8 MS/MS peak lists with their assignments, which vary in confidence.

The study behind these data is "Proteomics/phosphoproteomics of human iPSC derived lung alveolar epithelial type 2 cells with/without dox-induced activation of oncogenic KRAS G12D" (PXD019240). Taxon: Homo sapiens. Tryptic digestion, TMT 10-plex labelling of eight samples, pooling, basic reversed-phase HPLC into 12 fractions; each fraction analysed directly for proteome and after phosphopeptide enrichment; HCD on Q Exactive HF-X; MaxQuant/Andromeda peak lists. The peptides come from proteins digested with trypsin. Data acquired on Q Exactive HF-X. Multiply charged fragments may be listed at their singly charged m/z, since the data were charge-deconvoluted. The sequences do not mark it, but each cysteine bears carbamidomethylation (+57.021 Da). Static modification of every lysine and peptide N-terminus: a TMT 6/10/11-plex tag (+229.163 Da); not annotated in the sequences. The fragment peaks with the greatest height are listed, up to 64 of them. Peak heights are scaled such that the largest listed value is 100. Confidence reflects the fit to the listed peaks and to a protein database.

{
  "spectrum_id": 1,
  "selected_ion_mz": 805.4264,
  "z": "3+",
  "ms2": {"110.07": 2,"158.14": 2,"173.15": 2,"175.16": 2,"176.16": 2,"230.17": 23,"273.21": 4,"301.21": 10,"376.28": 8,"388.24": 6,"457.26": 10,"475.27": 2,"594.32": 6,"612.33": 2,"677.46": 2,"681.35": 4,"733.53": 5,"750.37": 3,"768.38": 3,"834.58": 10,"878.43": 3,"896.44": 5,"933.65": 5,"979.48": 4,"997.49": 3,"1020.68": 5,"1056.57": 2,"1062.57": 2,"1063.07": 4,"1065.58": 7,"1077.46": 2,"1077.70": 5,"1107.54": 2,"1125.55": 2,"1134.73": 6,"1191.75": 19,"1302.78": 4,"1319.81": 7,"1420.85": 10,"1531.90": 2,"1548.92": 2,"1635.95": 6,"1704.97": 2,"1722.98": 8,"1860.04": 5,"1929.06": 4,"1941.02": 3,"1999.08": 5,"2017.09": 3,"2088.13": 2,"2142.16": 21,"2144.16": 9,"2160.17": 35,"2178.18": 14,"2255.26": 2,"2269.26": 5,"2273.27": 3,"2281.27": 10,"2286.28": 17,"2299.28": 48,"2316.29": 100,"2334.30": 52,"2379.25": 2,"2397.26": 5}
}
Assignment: ASSHS(ph)SQTQGGGSVTKK, highly likely, 90%
Calculated mass: 2413.2571 Da
Order taken from the database: none
Peaks accounted for: 376.28 -> y1+; 733.53 -> y2+; 834.58 -> y3+; 933.65 -> y4+; 1020.68 -> y5+; 1077.70 -> y6+; 1134.73 -> y7+; 1191.75 -> y8+; 1319.81 -> y9+; 1420.85 -> y10+; 1548.92 -> y11+; 1635.95 -> y12+; 301.21 -> b1+; 388.24 -> b2+; 475.27 -> b3+; 612.33 -> b4+; 1302.78 -> y9-NH3+; 1531.90 -> y11-NH3+; 1704.97 -> y13-H3PO4+; 1929.06 -> y15-H3PO4+; 457.26 -> b3-H2O+; 594.32 -> b4-H2O+; 681.35 -> b5-H3PO4+; 768.38 -> b6-H3PO4+; 896.44 -> b7-H3PO4+; 997.49 -> b8-H3PO4+; 1077.46 -> b8-H2O+; 1125.55 -> b9-H3PO4+; 1941.02 -> b16-H3PO4+; 273.21 -> a1+; 110.07 -> imm. H; 230.17 -> tag ion

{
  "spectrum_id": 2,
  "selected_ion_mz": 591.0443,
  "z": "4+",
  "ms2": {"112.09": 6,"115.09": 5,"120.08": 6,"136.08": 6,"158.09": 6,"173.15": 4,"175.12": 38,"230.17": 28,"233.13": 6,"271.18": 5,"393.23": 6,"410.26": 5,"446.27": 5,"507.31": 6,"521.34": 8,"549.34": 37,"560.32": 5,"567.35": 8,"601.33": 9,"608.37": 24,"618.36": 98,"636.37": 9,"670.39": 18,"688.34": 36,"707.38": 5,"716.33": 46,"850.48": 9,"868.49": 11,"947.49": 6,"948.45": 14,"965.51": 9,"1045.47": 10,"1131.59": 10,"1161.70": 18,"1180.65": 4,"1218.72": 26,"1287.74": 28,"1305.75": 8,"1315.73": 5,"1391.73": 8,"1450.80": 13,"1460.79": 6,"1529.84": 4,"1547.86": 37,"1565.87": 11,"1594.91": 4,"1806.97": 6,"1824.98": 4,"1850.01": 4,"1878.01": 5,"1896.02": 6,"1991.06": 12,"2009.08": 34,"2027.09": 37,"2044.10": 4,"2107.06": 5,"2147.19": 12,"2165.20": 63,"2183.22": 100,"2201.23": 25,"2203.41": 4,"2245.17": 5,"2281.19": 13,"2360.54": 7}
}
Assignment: YRS(ph)PYS(ph)GPKFNSAIR, highly likely, 95%
Calculated mass: 2360.1485 Da
Order taken from the database: P4-S6, P8-K9, S12-I14
Peaks accounted for: 175.12 -> y1+; 446.27 -> y4+; 560.32 -> y5+; 707.38 -> y6+; 1161.70 -> y8+; 1218.72 -> y9+; 393.23 -> b1+; 549.34 -> b2+; 716.33 -> b3+; 158.09 -> y1-NH3+; 271.18 -> y2-NH3+; 1287.74 -> y10-H3PO4+; 1450.80 -> y11-H3PO4+; 1547.86 -> y12-H3PO4+; 618.36 -> b3-H3PO4+; 1045.47 -> b6-H3PO4+; 521.34 -> a2+; 688.34 -> a3+; 112.09 -> imm. R-NH3; 120.08 -> imm. F; 136.08 -> imm. Y; 230.17 -> tag ion

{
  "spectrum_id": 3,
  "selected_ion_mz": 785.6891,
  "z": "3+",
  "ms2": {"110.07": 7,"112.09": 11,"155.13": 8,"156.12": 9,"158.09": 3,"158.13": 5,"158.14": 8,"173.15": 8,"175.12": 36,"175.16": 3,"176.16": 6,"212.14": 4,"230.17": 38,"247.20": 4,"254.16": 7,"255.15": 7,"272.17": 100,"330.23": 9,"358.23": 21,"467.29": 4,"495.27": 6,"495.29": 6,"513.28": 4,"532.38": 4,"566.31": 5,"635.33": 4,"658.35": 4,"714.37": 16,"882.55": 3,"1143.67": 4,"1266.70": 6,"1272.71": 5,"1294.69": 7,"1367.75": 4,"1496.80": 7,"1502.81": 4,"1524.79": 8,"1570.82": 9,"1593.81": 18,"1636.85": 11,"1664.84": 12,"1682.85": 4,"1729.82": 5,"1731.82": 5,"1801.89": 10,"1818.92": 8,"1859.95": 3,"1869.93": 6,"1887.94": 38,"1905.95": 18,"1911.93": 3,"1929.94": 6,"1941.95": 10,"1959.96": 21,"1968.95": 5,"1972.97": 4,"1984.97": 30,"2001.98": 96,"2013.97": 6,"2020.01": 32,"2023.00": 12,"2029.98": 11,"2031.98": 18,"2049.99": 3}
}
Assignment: QKQNTGHY(ph)SS(ph)DNTTR, less likely, 15%; else QKQNTGHY(ph)S(ph)SDNTTR, less likely, 10%; else QKQNTGHY(ph)SSDNTT(ph)R, less likely, 5%; else QKQNTGHYSS(ph)DNTT(ph)R, less likely, 5%; else other, more likely than not, 65%
The doubt is over which residue is modified.
Peaks accounted for, assuming the first: 175.12 -> y1+; 358.23 -> b1+; 158.09 -> y1-NH3+; 330.23 -> a1+; 110.07 -> imm. H; 112.09 -> imm. R-NH3; 230.17 -> tag ion

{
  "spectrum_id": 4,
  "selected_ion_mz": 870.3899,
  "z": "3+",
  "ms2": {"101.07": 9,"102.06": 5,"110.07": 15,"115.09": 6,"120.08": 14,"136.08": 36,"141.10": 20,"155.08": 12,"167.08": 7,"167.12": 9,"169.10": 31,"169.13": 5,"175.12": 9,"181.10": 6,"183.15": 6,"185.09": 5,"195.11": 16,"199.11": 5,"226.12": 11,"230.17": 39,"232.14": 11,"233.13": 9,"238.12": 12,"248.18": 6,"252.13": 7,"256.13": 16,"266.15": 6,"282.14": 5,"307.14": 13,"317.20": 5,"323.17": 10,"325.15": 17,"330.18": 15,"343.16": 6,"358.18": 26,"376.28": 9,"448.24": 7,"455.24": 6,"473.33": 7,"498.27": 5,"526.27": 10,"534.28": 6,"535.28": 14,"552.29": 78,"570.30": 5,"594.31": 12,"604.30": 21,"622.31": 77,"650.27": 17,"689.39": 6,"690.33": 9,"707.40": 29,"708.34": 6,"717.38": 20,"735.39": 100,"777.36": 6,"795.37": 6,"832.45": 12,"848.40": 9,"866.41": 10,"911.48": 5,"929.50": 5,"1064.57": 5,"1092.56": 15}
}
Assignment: SMSSIPPYPASSLASSS(ph)PPGS(ph)GR, more likely than not, 65%; else SMSSIPPYPASSLAS(ph)SSPPGS(ph)GR, less likely, 15%; else SMSSIPPYPASSLASS(ph)SPPGS(ph)GR, less likely, 10%
The doubt is over which residue is modified.
Peaks accounted for, assuming the first: 175.12 -> y1+; 232.14 -> y2+; 650.27 -> y6+; 317.20 -> b1+; 448.24 -> b2+; 535.28 -> b3+; 622.31 -> b4+; 735.39 -> b5+; 832.45 -> b6+; 929.50 -> b7+; 1092.56 -> b8+; 455.24 -> y5-H3PO4+; 552.29 -> y6-H3PO4+; 604.30 -> b4-H2O+; 717.38 -> b5-H2O+; 911.48 -> b7-H2O+; 594.31 -> a4+; 707.40 -> a5+; 1064.57 -> a8+; 141.10 -> int(PA-CO); 155.08 -> int(PG); 167.12 -> int(PP-CO); 169.10 -> int(PA); 195.11 -> int(PP); 238.12 -> int(PAS-H2O); 252.13 -> int(PPG); 256.13 -> int(PAS); 343.16 -> int(PASS); 358.18 -> int(PPY); 526.27 -> int(PPYPA); 136.08 -> imm. Y; 230.17 -> tag ion

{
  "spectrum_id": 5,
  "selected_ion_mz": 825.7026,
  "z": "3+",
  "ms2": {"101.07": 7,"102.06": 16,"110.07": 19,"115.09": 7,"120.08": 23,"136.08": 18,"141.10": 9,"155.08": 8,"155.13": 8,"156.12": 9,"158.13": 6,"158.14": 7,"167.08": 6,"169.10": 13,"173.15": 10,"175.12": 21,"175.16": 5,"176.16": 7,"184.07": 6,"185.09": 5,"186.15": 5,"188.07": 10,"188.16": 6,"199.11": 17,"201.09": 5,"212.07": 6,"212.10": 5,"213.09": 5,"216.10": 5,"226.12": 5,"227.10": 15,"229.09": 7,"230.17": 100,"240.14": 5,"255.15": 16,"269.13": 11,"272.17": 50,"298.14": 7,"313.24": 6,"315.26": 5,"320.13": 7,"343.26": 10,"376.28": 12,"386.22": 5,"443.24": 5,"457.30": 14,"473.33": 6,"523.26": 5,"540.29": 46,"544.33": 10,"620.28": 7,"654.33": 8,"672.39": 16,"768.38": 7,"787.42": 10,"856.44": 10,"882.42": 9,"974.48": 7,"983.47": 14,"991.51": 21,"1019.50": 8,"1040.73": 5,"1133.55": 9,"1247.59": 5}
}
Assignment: LNSQDS(ph)YNNFTNNNPGNPR, almost certain, 99%
Calculated mass: 2474.0815 Da
Order taken from the database: S6-F10
Peaks accounted for: 175.12 -> y1+; 272.17 -> y2+; 386.22 -> y3+; 443.24 -> y4+; 540.29 -> y5+; 654.33 -> y6+; 768.38 -> y7+; 882.42 -> y8+; 983.47 -> y9+; 343.26 -> b1+; 457.30 -> b2+; 544.33 -> b3+; 672.39 -> b4+; 787.42 -> b5+; 255.15 -> y2-NH3+; 523.26 -> y5-NH3+; 856.44 -> b6-H3PO4+; 1019.50 -> b7-H3PO4+; 1133.55 -> b8-H3PO4+; 1247.59 -> b9-H3PO4+; 315.26 -> a1+; 155.08 -> int(PG); 212.10 -> int(NP); 216.10 -> int(SQ); 229.09 -> int(NN); 269.13 -> int(NPG); 101.07 -> imm. Q; 120.08 -> imm. F; 136.08 -> imm. Y; 230.17 -> tag ion

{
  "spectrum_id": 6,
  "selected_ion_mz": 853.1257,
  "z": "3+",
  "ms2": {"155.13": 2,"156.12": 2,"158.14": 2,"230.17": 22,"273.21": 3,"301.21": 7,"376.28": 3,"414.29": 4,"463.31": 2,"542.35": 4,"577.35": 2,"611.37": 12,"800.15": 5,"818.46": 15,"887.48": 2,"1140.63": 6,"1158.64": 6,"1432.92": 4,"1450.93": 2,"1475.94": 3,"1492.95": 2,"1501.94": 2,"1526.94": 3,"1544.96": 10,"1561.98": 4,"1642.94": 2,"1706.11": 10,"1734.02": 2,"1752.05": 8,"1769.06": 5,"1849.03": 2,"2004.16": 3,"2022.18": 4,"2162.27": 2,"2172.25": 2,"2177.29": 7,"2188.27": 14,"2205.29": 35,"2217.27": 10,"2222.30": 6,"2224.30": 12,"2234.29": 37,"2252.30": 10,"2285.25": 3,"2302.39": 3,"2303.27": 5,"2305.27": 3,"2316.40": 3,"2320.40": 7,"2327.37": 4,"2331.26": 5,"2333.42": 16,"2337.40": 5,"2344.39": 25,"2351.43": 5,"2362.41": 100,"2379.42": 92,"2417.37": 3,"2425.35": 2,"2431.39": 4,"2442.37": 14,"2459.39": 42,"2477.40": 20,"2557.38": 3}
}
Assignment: ALQS(ph)PKRPRS(ph)PGSNSK, highly likely, 85%; else other, less likely, 15%
Calculated mass: 2556.3547 Da
Order taken from the database: P5-S10, P11-S13
Peaks accounted for: 376.28 -> y1+; 463.31 -> y2+; 577.35 -> y3+; 818.46 -> y6+; 1849.03 -> y12+; 301.21 -> b1+; 414.29 -> b2+; 542.35 -> b3+; 887.48 -> y7-H3PO4+; 1140.63 -> y9-H3PO4+; 611.37 -> b4-H3PO4+; 273.21 -> a1+; 2557.38 -> p+; 230.17 -> tag ion

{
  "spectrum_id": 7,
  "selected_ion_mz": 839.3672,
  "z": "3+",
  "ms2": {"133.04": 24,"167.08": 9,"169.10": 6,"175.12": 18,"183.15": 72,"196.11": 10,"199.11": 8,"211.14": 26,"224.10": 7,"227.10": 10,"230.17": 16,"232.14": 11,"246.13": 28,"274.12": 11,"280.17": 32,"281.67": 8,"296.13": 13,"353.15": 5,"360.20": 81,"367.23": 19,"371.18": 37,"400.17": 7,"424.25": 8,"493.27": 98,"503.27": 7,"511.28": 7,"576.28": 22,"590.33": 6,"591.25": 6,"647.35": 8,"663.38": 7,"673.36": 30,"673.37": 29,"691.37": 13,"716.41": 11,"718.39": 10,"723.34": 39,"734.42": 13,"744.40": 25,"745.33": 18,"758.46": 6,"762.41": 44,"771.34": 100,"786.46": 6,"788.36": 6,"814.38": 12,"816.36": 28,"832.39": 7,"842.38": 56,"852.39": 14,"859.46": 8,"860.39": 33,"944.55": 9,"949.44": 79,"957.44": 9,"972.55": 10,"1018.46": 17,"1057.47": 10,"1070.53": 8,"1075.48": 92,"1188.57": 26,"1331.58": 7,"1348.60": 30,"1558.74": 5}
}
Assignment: HGS(ph)PTAPICLGS(ph)PEFTDQGR, almost certain, 98%
Calculated mass: 2515.0807 Da
Order taken from the database: P4-A6, C9-S12, T16-D17
Peaks accounted for: 175.12 -> y1+; 232.14 -> y2+; 360.20 -> y3+; 576.28 -> y5+; 723.34 -> y6+; 852.39 -> y7+; 949.44 -> y8+; 367.23 -> b1+; 424.25 -> b2+; 591.25 -> b3+; 296.13 -> b3++; 860.39 -> b6+; 957.44 -> b7+; 1070.53 -> b8+; 1018.46 -> y9-H3PO4+; 1075.48 -> y10-H3PO4+; 1188.57 -> y11-H3PO4+; 1348.60 -> y12-H3PO4+; 1558.74 -> y14-H3PO4+; 493.27 -> b3-H3PO4+; 590.33 -> b4-H3PO4+; 691.37 -> b5-H3PO4+; 771.34 -> b5-H2O+; 762.41 -> b6-H3PO4+; 842.38 -> b6-H2O+; 859.46 -> b7-H3PO4+; 972.55 -> b8-H3PO4+; 832.39 -> a6+; 169.10 -> int(AP); 183.15 -> int(PI-CO); 199.11 -> int(PT); 211.14 -> int(PI); 227.10 -> int(PE); 246.13 -> int(IC-CO); 274.12 -> int(IC); 371.18 -> int(PIC); 133.04 -> imm. C(cam); 230.17 -> tag ion

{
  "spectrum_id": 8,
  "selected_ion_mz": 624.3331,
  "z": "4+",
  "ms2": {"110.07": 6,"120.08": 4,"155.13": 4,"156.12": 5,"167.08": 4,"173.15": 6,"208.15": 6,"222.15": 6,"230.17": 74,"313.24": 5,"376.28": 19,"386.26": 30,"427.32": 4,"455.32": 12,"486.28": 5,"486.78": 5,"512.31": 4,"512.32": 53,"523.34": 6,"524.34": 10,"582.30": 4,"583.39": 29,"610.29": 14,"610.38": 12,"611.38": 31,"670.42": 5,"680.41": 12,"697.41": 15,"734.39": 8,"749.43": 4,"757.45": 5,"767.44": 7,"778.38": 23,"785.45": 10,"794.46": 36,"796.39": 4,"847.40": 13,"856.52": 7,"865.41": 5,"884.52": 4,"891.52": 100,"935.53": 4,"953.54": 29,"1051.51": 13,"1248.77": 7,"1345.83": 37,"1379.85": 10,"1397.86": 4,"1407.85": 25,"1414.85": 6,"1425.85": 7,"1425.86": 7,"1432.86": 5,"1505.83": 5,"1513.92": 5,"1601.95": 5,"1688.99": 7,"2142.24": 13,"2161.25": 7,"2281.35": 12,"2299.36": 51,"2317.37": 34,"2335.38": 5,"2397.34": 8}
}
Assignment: RGS(ph)VSSVS(ph)PKPPSSFK, almost certain, 98%
Calculated mass: 2493.3002 Da
Order taken from the database: R1-G2, V4-S5, S6-S8
Peaks accounted for: 376.28 -> y1+; 523.34 -> y2+; 610.38 -> y3+; 697.41 -> y4+; 794.46 -> y5+; 891.52 -> y6+; 1248.77 -> y7+; 1345.83 -> y8+; 222.15 -> b2++; 610.29 -> b3+; 796.39 -> b5+; 1414.85 -> y9-H3PO4+; 1513.92 -> y10-H3PO4+; 512.32 -> b3-H3PO4+; 611.38 -> b4-H3PO4+; 778.38 -> b5-H2O+; 785.45 -> b6-H3PO4+; 865.41 -> b6-H2O+; 884.52 -> b7-H3PO4+; 1051.51 -> b8-H3PO4+; 1505.83 -> b10-H3PO4+; 582.30 -> a3+; 427.32 -> int(PK-CO); 455.32 -> int(PK); 120.08 -> imm. F; 230.17 -> tag ion